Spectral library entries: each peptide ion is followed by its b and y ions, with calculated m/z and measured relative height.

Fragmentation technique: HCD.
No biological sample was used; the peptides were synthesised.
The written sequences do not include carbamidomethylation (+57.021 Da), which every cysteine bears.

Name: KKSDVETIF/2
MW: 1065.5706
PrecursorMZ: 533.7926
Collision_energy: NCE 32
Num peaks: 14
166.086 90 y1
257.197 9 b2
279.170 20 y2
279.666 1 b5++
344.187 3 b6++
344.229 1 b3
380.218 1 y3
394.711 23 b7++
451.253 7 b8++
459.256 8 b4
558.325 18 b5
687.367 27 b6
788.415 100 b7
901.499 36 b8

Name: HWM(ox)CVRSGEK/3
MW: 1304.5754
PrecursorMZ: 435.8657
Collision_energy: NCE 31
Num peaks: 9
147.113 94 y1
324.146 100 b2
420.209 12 y4
491.726 48 y8++
515.721 39 b8++
580.242 84 b9++
584.766 42 y9++
835.409 52 y7
982.444 13 y8

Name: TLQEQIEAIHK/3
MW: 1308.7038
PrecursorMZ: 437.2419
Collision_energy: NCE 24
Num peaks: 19
147.113 14 y1
215.139 45 b2
284.172 18 y2
299.171 2 y5++
343.198 5 b3
355.713 3 y6++
397.256 9 y3
419.743 7 y7++
468.293 33 y4
472.240 7 b4
484.264 12 y8++
548.293 100 y9++
597.336 46 y5
600.299 19 b5
604.835 26 y10++
710.420 22 y6
713.383 3 b6
838.478 14 y7
967.521 11 y8

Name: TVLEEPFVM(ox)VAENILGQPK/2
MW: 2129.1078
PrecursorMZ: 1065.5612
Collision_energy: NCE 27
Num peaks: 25
147.113 8 y1
201.123 17 b2
244.166 100 y2
314.207 9 b3
372.224 10 y3
429.246 61 y4
443.250 23 b4
542.330 43 y5
572.293 36 b5
655.414 10 y6
769.457 22 y7
779.919 64 y14++
816.414 12 b7
844.440 7 y15++
898.499 21 y8
915.482 18 b8
965.503 7 y17++
969.536 62 y9
1062.518 7 b9
1068.605 28 y10
1215.640 42 y11
1314.709 8 y12
1461.777 14 y13
1558.830 54 y14
1588.793 10 b14